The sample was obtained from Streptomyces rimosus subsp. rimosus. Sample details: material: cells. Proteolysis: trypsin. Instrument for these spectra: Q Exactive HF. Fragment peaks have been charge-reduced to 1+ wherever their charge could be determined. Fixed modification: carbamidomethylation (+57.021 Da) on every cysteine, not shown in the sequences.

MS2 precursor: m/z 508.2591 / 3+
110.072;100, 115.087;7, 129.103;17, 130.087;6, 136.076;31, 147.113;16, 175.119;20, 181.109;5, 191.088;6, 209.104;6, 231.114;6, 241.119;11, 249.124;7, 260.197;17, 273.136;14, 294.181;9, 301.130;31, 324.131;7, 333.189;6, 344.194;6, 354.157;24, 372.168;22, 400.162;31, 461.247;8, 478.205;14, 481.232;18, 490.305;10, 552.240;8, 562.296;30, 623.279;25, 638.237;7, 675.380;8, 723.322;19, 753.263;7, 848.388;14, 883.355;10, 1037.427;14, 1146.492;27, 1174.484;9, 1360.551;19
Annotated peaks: [(175.119, "y_1"), (333.189, "y_3"), (461.247, "y_4"), (562.296, "y_5"), (675.380, "y_6"), (552.240, "b_5"), (623.279, "b_6"), (848.388, "b_8"), (273.136, "y_5-NH3(2+)"), (324.131, "int HDA"), (110.072, "imm(H)")]
Match: AVEHDAPQITQASR (near certain)
Mods: none
Molecular formula: C63H103N21O23
Precursor error: +1.2 ppm
Cleavages seen: 7 of 13
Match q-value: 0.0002
Stretches of unproven order: A1-D5, P7-Q8, A12-S13